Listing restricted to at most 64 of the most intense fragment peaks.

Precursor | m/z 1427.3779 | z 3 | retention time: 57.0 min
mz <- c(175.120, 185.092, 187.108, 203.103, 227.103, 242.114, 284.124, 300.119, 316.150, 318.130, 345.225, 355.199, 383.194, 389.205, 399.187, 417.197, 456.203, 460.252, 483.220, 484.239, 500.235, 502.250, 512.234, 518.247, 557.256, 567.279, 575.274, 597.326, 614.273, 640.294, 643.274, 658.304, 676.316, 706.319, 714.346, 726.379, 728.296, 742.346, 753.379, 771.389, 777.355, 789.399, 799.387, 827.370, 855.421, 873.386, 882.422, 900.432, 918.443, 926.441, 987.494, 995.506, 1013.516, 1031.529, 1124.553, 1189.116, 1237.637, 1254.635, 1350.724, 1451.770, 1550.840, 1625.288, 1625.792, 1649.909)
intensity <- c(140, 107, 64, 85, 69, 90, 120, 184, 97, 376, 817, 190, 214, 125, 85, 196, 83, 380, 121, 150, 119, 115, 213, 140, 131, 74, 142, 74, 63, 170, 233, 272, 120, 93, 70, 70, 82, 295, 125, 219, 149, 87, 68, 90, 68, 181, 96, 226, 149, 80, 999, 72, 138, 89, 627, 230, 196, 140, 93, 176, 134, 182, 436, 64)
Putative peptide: TTDVTGTIELPEGVEMVMPGDNVNMVVTLIHPIAMDDGLR, 0.99
Modifications: none; Chemical formula: C183H303N47O62S4; Calculated mass: 4279.0885 Da; Precursor mass error: +5.5 ppm; Share of listed intensity explained: 79%; Bonds covered: 23 of 39; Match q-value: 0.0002
Fragment annotation: y1 at 175.120; b2-18 at 185.092; b2 at 203.103; int PE at 227.103; int PEG at 284.124; b3-18 at 300.119; int TDV at 316.150; b3 at 318.130; y3 at 345.225; int PEGV at 383.194; a4 at 389.205; b4-18 at 399.187; b4 at 417.197; y4 at 460.252; int PGDNV at 483.220; b5-18 at 500.235; int PEGVE at 512.234; b5 at 518.247; b6-18 at 557.256; b6 at 575.274; int PEGVEM at 643.274; b7-18 at 658.304; b7 at 676.316; y6 at 706.319; b8-18 at 771.389; y7 at 777.355; b8 at 789.399; b9-18 at 900.432; b9 at 918.443; y9 at 987.494; b10-18 at 1013.516; b10 at 1031.529; y10 at 1124.553; y22^2 at 1189.116; y11 at 1237.637; y23^2 at 1254.635; y12 at 1350.724; y13 at 1451.770; y14 at 1550.840; y30^2 at 1625.288; y30^2 iso1 at 1625.792; y15 at 1649.909

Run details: Protease: trypsin. The instrument was Q Exactive.